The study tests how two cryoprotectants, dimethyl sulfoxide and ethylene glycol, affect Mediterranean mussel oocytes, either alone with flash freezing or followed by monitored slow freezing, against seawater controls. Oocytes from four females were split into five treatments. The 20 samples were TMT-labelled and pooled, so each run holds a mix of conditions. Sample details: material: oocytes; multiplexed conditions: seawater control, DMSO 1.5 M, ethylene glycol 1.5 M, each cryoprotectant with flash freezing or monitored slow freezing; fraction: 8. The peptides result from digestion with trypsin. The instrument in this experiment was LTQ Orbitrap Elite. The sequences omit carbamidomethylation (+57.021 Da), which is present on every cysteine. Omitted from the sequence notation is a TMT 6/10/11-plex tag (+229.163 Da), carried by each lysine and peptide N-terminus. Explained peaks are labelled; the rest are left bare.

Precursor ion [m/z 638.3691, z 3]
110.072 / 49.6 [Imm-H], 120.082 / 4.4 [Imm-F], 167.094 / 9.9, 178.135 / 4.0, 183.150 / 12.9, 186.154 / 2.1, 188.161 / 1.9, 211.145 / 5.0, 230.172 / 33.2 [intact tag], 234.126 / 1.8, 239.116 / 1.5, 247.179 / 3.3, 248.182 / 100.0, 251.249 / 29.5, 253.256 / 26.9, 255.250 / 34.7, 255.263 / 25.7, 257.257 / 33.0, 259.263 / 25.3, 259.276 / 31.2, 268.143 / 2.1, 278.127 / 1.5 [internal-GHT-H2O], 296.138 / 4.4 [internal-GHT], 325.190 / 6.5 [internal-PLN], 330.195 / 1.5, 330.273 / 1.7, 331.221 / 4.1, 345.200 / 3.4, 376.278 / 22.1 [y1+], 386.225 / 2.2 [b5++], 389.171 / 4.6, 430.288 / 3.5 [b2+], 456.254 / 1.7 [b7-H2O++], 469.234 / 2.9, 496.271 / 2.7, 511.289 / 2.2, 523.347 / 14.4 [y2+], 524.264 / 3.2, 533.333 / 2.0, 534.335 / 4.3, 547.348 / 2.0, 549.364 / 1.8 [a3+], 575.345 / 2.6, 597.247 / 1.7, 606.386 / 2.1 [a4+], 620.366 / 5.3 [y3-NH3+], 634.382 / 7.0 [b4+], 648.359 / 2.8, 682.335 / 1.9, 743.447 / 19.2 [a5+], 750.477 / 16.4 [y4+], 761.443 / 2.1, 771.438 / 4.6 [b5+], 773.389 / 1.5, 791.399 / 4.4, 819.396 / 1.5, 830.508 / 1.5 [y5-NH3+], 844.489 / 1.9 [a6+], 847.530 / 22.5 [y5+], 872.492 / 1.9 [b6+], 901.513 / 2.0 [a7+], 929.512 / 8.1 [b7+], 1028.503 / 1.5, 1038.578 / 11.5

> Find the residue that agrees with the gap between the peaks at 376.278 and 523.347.
The gap is 147.069, which matches phenylalanine (F), residue mass 147.068.

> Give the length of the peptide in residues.
Residues: 13.

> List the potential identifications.
LSFGHTGHPLNFK (0.99)

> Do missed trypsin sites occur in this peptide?
No missed cleavages.